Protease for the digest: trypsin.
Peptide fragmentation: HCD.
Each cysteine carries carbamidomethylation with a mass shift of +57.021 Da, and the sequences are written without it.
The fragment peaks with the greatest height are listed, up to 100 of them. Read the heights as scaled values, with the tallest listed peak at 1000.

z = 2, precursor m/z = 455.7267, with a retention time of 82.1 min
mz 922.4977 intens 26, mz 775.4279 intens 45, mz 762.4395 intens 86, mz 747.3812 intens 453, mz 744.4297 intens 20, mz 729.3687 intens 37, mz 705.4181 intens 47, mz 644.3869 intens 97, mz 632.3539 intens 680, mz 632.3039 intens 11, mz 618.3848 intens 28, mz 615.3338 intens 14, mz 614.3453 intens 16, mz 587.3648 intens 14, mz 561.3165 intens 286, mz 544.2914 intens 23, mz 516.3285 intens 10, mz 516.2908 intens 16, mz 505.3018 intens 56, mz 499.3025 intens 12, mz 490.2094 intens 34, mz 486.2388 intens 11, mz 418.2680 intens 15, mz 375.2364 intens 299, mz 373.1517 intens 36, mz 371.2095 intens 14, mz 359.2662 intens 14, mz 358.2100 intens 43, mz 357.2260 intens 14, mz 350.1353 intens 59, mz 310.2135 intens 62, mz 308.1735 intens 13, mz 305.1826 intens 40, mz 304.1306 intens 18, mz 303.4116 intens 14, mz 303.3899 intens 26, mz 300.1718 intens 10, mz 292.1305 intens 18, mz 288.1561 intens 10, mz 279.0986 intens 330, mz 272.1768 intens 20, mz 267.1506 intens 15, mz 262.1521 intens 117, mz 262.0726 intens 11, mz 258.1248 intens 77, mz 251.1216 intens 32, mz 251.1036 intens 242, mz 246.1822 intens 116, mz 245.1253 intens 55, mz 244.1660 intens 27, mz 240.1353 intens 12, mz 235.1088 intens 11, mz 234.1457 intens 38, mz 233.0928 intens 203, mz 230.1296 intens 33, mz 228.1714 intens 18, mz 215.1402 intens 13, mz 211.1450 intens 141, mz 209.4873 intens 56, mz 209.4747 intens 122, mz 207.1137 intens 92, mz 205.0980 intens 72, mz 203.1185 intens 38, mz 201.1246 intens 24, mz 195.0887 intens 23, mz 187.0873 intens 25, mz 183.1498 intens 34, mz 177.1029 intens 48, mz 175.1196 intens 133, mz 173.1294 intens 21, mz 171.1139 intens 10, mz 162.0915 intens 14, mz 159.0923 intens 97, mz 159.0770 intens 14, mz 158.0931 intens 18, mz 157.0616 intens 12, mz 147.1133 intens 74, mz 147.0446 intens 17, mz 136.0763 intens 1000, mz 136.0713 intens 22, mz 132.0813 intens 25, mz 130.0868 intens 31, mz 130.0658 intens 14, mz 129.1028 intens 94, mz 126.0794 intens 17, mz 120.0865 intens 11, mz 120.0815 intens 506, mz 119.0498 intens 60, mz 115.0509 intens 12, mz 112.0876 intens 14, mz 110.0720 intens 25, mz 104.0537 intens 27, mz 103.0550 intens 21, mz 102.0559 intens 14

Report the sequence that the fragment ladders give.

The precursor, m/z 455.7267 with charge state 2+, has neutral mass 909.439 Da.

y series, read from the C-terminus, starting from water plus a proton (19.018):
y1 175.1196: +156.1018 = R
y2 262.1521: +87.0325 = S
y3 375.2364: +113.0843 = L/I
y4 561.3165: +186.0801 = W
y5 632.3539: +71.0374 = A
y6 747.3812: +115.0273 = D
Delta mass, final y ion to intact peptide (MH+): 163.06 = Y

b ladder (N-terminus first), start = proton (1.007):
b2 279.0986: +278.0913 = a gap consistent with D + Y, or F + M, or M + M(+15.99)
b3 350.1353: +71.0367 = A

Match: YDAWLSR, calculated mass 909.434 Da. The masses do not tell L from I, so that choice is not read from the ladders.

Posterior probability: 99%
Marked peaks: 112.0876 -> R-NH3 immonium | 136.0763 -> Y immonium | 158.0931 -> y1-NH3 | 159.0923 -> W immonium | 173.1294 -> internal LS-CO | 175.1196 -> y1 | 201.1246 -> internal LS | 230.1296 -> internal AW-CO | 245.1253 -> y2-NH3 | 251.1036 -> a2 | 258.1248 -> internal AW | 262.1521 -> y2 | 272.1768 -> internal WL-CO | 279.0986 -> b2 | 300.1718 -> internal WL | 350.1353 -> b3 | 357.2260 -> y3-H2O | 358.2100 -> y3-NH3 | 371.2095 -> internal AWL | 373.1517 -> internal DAW | 375.2364 -> y3 | 486.2388 -> internal DAWL | 544.2914 -> y4-NH3 | 561.3165 -> y4 | 614.3453 -> y5-H2O | 632.3539 -> y5 | 729.3687 -> y6-H2O | 747.3812 -> y6